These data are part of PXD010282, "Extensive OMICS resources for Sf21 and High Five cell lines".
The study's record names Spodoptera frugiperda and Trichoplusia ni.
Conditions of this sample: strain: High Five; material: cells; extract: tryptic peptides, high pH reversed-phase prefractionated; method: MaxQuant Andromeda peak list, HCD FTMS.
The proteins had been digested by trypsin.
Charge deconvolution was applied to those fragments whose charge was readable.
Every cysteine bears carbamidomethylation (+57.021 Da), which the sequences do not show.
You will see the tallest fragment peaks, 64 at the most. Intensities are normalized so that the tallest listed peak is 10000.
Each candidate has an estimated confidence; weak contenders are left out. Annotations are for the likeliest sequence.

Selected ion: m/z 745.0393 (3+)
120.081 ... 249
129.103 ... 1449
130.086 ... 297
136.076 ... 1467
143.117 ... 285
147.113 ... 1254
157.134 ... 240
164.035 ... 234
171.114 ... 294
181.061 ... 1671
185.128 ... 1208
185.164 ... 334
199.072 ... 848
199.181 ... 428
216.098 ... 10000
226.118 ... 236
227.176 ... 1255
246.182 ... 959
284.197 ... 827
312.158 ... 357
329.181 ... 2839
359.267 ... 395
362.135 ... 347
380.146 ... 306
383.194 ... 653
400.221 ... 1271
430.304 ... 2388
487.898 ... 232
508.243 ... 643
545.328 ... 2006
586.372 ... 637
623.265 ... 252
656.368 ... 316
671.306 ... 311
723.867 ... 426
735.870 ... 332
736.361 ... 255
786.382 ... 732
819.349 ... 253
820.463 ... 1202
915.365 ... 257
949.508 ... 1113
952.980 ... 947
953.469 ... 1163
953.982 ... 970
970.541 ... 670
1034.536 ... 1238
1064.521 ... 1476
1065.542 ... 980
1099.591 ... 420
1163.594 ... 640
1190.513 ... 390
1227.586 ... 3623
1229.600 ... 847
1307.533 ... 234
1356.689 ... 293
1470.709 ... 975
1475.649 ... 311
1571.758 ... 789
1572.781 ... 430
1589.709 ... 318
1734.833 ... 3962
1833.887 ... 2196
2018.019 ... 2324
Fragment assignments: y1 (147.113) | y2 (246.182) | y3 (359.267) | y4 (430.304) | y5 (545.328) | y7 (820.463) | y8 (949.508) | y9 (1064.521) | y10 (1227.586) | y12 (1470.709) | y12²⁺ (735.870) | y13 (1571.758) | y13²⁺ (786.382) | y14 (1734.833) | y15 (1833.887) | y16²⁺ (952.980) | y17 (2018.019) | b2 (216.098) | b3 (329.181) | b4 (400.221) | y1-H2O (129.103) | y1-NH3 (130.086) | y6-NH3 (656.368) | b2-NH3 (199.072) | b3-NH3 (312.158) | b4-NH3 (383.194) | internal AV-CO (143.117) | internal LA-CO (157.134) | internal AV (171.114) | internal LA (185.128) | internal LAV (284.197) | internal YTD-H2O (362.135) | internal YTD (380.146) | internal YTDK (508.243) | imm. F (120.081) | imm. Y (136.076)
First choice: SQLAVYTDKYDEFQN[Deamidated]ALVK (confident)
Modified residues: deamidation on N15
Chemical formula: C101H153N23O34
Calculated monoisotopic mass: 2232.0950 Da
Error: +0.5 ppm
Bond coverage: 15 of 18
Measured neutral mass: 2232.096 Da
Residues whose order the peaks leave open: S1-Q2, D8-K9, F13-Q14